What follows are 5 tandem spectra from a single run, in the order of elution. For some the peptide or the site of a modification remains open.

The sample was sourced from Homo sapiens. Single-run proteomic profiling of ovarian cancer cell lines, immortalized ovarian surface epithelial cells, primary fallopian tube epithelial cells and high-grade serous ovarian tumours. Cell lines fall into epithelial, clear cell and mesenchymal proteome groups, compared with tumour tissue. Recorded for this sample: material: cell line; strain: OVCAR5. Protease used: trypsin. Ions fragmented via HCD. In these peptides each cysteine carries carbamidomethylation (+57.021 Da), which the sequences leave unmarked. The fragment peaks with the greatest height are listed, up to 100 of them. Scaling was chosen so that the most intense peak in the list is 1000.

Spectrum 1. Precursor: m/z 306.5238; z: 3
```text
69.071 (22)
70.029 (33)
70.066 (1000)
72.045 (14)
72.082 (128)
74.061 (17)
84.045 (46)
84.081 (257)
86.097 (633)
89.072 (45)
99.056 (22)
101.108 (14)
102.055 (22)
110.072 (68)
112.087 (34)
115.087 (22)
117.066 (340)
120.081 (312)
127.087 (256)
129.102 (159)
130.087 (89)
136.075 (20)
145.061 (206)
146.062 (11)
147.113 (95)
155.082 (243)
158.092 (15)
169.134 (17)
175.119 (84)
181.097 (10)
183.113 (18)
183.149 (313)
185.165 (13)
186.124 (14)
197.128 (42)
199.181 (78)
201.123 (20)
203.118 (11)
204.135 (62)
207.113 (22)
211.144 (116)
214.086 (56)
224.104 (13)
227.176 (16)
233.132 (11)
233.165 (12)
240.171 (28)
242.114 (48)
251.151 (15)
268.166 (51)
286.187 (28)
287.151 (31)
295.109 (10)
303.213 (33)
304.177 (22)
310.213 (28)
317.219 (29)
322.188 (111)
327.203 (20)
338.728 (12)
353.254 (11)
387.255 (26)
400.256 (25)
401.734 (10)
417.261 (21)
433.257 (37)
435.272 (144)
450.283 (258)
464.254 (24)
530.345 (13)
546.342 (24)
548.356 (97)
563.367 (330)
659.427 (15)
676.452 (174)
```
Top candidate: SGPLIFRK
Conf.: almost certain
Theoretical neutral mass: 916.5494 Da | Intensity explained: 79% | Residues the ladder does not order: S1-G2
Peaks accounted for:
- 70.07: Imm-P
- 74.06: y1^2
- 84.08: Imm-K-NH3
- 86.10: Imm-L/I
- 101.11: Imm-K
- 112.09: Imm-R-NH3
- 117.07: a2
- 120.08: Imm-F
- 127.09: internal-GP-CO
- 129.10: y1-H2O
- 130.09: y1-NH3
- 145.06: b2
- 146.06: b2+i
- 147.11: y1
- 155.08: internal-GP
- 183.15: internal-PL-CO
- 199.18: internal-LI-CO
- 211.14: internal-PL
- 224.10: b3-H2O
- 227.18: internal-LI
- 242.11: b3
- 268.17: internal-GPL
- 286.19: y2-NH3
- 303.21: y2
- 304.18: internal-FR
- 338.73: y5^2
- 387.26: y6^2
- 417.26: internal-IFR
- 433.26: y3-NH3
- 450.28: y3
- 530.35: internal-LIFR
- 546.34: y4-NH3
- 563.37: y4
- 659.43: y5-NH3
- 676.45: y5

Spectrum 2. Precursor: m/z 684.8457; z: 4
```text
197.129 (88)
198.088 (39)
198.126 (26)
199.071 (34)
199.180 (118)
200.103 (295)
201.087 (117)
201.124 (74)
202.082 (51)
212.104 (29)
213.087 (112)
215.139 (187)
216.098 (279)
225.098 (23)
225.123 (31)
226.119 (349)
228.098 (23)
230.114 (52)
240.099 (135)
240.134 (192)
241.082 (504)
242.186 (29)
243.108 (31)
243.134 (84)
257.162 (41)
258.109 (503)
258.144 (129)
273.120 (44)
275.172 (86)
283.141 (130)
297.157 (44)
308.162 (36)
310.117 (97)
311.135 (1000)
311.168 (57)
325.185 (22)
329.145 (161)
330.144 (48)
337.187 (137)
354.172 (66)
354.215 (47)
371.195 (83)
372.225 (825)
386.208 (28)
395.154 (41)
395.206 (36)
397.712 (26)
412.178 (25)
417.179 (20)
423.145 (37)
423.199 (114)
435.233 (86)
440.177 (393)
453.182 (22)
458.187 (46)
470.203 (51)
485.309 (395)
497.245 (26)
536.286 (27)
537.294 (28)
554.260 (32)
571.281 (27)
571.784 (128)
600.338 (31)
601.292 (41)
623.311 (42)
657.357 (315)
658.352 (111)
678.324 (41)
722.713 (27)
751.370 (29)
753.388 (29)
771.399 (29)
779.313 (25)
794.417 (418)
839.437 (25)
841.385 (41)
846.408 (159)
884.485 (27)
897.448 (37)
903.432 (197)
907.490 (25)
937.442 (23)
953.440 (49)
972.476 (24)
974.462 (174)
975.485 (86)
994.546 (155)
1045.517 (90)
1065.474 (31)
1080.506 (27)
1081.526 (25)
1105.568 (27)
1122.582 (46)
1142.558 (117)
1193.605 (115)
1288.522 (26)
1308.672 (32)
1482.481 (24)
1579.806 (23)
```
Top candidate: EAQELSQNSAIKQDAQSLHGDIPQK as its M+1 isotope
Conf.: more likely than not
Peaks accounted for:
- 198.09: internal-SQ-H2O
- 198.13: internal-PQ-CO
- 200.10: internal-AQ
- 201.09: b2
- 201.12: internal-LS
- 202.08: internal-NS
- 215.14: internal-EL-CO
- 216.10: internal-SQ
- 225.12: internal-EL-H2O
- 226.12: internal-PQ
- 230.11: internal-QE-CO
- 240.10: internal-QE-H2O
- 242.19: internal-IK
- 243.11: internal-QN
- 243.13: internal-EL
- 257.16: y2-H2O
- 258.11: internal-QE
- 258.14: y2-NH3
- 273.12: internal-NSA
- 275.17: y2
- 310.12: internal-HGD
- 311.14: b3-H2O
- 329.15: b3
- 330.14: internal-SQN
- 354.22: y3-H2O
- 371.20: internal-QEL
- 372.23: y3
- 395.21: internal-SLHG
- 397.71: y7^2
- 423.20: internal-LHGD
- 440.18: b4-H2O
- 458.19: b4
- 485.31: y4
- 571.28: b5
- 600.34: y5
- 657.36: y6
- 794.42: y7
- 839.44: y15^2
- 907.49: y8
- 994.55: y9
- 1105.57: y10-NH3
- 1122.58: y10
- 1308.67: y12

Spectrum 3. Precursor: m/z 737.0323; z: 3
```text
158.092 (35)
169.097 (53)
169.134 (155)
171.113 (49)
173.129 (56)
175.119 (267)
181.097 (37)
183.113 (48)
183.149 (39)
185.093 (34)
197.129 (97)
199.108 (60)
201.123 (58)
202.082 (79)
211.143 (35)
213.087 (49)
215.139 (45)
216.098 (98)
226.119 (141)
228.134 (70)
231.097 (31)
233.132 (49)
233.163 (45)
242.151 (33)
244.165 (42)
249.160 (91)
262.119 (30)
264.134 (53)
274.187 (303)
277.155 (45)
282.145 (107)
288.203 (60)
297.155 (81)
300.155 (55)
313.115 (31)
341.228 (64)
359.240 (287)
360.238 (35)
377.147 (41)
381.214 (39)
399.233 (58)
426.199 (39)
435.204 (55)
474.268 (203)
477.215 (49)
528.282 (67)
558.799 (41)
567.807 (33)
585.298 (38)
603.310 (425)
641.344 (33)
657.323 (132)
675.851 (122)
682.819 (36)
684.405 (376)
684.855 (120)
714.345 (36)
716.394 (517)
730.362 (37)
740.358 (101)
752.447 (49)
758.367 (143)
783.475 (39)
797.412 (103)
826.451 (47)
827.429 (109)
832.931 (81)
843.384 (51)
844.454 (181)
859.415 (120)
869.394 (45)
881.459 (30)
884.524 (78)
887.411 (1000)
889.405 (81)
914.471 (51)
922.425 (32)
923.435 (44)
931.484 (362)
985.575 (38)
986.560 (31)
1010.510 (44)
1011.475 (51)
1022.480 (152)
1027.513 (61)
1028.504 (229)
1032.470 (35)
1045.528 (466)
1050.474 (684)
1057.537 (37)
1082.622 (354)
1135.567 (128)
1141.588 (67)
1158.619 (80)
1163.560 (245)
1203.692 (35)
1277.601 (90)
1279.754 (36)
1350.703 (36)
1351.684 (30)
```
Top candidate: RLEEETEYLNSQLEDAIR as its M+1 isotope
Conf.: highly likely
Theoretical neutral mass: 2207.0706 Da | Intensity explained: 63% | Residues the ladder does not order: R1-E3
Peaks accounted for:
- 158.09: y1-NH3
- 175.12: y1
- 202.08: internal-NS
- 213.09: internal-ET-H2O
- 216.10: internal-SQ
- 228.13: internal-LN
- 231.10: internal-ET
- 242.15: internal-QL
- 249.16: internal-YL-CO
- 277.16: internal-YL
- 288.20: y2
- 300.16: internal-DAI
- 359.24: y3
- 399.23: b3
- 435.20: b7-H2O^2
- 474.27: y4
- 528.28: b4
- 585.30: y5-H2O
- 603.31: y5
- 657.32: b5
- 682.82: b11^2
- 716.39: y6
- 740.36: b6-H2O
- 758.37: b6
- 827.43: y7-NH3
- 844.45: y7
- 859.42: a7
- 869.39: b7-H2O
- 887.41: b7
- 931.48: y8
- 1022.48: a8
- 1027.51: y9-H2O
- 1028.50: y9-NH3
- 1032.47: b8-H2O
- 1045.53: y9
- 1050.47: b8
- 1135.57: a9
- 1141.59: y10-NH3
- 1158.62: y10
- 1163.56: b9
- 1277.60: b10
Probable co-eluting peptide: RAIPTVNHSGTFSPQAPVPTTVPVVDVR/4 at m/z 736.40, with y2 274.19, b3 341.23, y6 684.41, b7 752.45, y7 783.48, y8 884.52, y10 1082.62

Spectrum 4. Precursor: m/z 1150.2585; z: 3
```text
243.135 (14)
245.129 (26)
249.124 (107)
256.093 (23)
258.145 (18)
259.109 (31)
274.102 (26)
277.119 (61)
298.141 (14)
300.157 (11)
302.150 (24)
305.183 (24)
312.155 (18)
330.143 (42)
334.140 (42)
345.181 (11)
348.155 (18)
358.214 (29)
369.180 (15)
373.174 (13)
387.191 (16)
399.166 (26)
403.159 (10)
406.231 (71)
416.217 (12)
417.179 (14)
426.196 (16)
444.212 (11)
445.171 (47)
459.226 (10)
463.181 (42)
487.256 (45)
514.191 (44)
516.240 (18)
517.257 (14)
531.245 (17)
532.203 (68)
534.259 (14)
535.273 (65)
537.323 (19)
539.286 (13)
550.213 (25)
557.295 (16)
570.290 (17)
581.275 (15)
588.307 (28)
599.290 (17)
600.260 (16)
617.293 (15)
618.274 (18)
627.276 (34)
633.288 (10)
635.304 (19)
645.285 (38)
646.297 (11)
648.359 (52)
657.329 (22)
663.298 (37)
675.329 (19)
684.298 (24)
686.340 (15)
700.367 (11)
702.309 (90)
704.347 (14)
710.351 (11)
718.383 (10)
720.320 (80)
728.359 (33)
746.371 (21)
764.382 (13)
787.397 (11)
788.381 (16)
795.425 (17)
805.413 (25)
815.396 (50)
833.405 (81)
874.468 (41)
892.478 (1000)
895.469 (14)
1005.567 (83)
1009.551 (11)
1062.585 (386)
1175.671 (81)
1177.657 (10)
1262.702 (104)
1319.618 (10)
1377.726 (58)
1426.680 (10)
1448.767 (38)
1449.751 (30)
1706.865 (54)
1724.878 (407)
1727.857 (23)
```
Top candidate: CDLTTKKVVDYTTAKEFADSLGIPFLETSAK
Conf.: highly likely
Theoretical neutral mass: 3447.7483 Da | Intensity explained: 69% | Residues the ladder does not order: C1-K15, E16-F17, S29-K31
Peaks accounted for:
- 243.14: internal-LE
- 245.13: internal-PF
- 249.12: internal-EF-CO
- 256.09: internal-ADS-H2O
- 258.15: internal-KE
- 259.11: internal-EF-H2O
- 274.10: internal-ADS
- 277.12: internal-EF
- 305.18: y3
- 334.14: internal-FAD
- 348.16: internal-EFA
- 358.21: internal-IPF
- 373.17: internal-DSLG
- 387.19: internal-ADSL
- 406.23: y4
- 463.18: internal-EFAD
- 487.26: internal-PFLE
- 535.27: y5
- 588.31: internal-PFLET
- 648.36: y6
- 702.31: b6-NH3
- 704.35: b12-NH3^2
- 795.43: y7
- 874.47: y8-H2O
- 892.48: y8
- 1005.57: y9
- 1062.59: y10
- 1175.67: y11
- 1262.70: y12
- 1377.73: y13
- 1448.77: y14
- 1724.88: b15

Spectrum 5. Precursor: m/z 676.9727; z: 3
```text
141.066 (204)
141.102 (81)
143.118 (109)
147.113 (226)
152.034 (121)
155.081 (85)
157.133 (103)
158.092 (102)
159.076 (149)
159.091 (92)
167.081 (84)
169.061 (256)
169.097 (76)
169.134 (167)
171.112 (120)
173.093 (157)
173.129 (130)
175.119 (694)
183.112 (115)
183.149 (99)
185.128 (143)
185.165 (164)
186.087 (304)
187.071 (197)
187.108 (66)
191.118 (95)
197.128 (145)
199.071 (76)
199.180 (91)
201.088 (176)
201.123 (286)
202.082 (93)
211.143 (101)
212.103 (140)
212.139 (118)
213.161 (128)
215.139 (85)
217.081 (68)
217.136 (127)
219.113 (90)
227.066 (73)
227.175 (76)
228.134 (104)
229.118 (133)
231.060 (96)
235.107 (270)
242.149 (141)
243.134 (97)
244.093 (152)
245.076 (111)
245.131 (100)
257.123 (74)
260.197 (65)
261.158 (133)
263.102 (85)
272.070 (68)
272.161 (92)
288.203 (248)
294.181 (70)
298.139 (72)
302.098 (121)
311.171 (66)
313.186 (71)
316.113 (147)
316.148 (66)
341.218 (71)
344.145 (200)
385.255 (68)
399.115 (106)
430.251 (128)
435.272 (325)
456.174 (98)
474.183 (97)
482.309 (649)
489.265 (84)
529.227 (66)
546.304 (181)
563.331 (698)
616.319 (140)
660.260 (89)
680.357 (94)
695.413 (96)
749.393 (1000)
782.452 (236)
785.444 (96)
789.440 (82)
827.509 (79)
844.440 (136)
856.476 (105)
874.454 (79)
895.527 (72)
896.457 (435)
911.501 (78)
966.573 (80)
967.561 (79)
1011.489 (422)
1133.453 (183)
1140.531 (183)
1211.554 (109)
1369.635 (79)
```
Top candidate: GQN(+0.98)DLMGTAEDFADQFLR
Conf.: more likely than not
Not ruled out: GQ(+0.98)NDLMGTAEDFADQFLR - less likely
Peaks accounted for, taking the likeliest candidate:
- 158.09: a2
- 169.06: b2-NH3
- 175.12: y1
- 186.09: b2
- 288.20: y2
- 316.11: internal-AED
- 344.15: internal-N(+0.98)DL
- 399.12: b4-NH3
- 435.27: y3
- 529.23: b5
- 546.30: y4-NH3
- 563.33: y4
- 660.26: b6
- 749.39: y6
- 896.46: y7
- 1011.49: y8
- 1133.45: b11
- 1140.53: y9
- 1211.55: y10
- 1369.64: y12